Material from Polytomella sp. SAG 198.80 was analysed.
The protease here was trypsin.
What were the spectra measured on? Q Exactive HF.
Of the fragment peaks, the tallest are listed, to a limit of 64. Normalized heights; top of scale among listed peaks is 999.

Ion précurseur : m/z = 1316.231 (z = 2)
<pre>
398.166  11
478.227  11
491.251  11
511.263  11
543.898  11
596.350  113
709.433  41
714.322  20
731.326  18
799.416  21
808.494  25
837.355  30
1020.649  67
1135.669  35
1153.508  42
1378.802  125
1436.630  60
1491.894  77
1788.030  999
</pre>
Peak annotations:
int. GPDQ 398.166
y6 596.350
y7 709.433
b7 731.326
y8 808.494
y10 1020.649
y11 1135.669
y14 1378.802
y15 1491.894
y18 1788.030
Putative peptide: GYLGPDQLPQALSGVDLVVIPAGVPR
Certainty: 90%
Other contenders: -
PTMs: none; Monoisotopic mass: 2630.4432 Da; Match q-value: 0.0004; Source protein: Malate dehydrogenase (PPAR00522_LOCUS4260, A0A6U0UL10); Residues: 73-98; Measured neutral mass: 2630.447 Da